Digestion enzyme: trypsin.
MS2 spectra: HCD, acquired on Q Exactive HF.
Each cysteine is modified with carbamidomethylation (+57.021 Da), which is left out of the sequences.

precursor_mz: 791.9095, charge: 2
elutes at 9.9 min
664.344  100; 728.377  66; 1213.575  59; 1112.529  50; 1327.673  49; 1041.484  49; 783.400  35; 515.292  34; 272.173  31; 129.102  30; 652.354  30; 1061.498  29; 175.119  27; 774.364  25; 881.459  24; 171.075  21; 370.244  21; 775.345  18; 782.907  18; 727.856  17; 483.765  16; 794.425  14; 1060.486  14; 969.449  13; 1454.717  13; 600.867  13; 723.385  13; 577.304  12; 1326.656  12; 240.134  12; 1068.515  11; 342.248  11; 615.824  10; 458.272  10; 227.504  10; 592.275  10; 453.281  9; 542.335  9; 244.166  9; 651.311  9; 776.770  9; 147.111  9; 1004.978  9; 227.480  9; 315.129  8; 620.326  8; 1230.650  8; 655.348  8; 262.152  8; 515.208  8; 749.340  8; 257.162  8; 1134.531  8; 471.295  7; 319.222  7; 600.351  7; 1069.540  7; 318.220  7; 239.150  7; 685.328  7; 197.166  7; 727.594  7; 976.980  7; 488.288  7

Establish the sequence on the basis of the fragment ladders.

The 2+ precursor ion, m/z 791.9095, has neutral mass 1581.804 Da.

In the y series, reading runs from the C-terminus and begins at water plus a proton (19.018):
y1 175.119: +156.101 = R
y2 262.152: +87.033 = S
y4 458.272: +196.120 = maybe P + V; order not shown
y5 515.292: +57.020 = G
y6 652.354: +137.062 = H
y7 723.385: +71.031 = A
y8 794.425: +71.040 = A
y9 881.459: +87.034 = S
y10 1041.484: +160.025 = C(+57.02)
y11 1112.529: +71.045 = A
y12 1213.575: +101.046 = T
y13 1326.656: +113.081 = L/I
y? 1454.717: +128.061 = maybe Q, or A + G; order not shown
Mass difference, last y ion to MH+: 128.09 = K

b-ion series, N-terminus onward, starting at 1.007 (a proton):
b? 257.162: +256.155 = maybe K + Q; order not shown
b? 370.244: +113.082 = L/I
b? 471.295: +101.051 = T
b? 542.335: +71.040 = A
b? 1068.515: +526.180 = a stretch of undetermined residues

Partial sequence: K[gap 128.061]LTACSAAHG[gap 196.120]SR. Read L as L or I.

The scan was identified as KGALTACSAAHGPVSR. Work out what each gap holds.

GA accounts for the 128.061 gap (calc. 128.059).
PV accounts for the 196.120 gap (calc. 196.121).
Peptide mass: 1581.805 Da (calculated).

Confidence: 0.99
Peak annotations: 175.119 is y1; 239.150 is b3-H2O; 240.134 is b3-NH3; 257.162 is b3; 262.152 is y2; 342.248 is a4; 370.244 is b4; 453.281 is b5-H2O; 458.272 is y4; 471.295 is b5; 515.292 is y5; 542.335 is b6; 652.354 is y6; 685.328 is b7-NH3; 723.385 is y7; 727.856 is y15++; 782.907 is precursor-H2O++; 783.400 is precursor-NH3++; 794.425 is y8; 881.459 is y9; 1041.484 is y10; 1068.515 is b11; 1112.529 is y11; 1213.575 is y12; 1326.656 is y13; 1454.717 is y15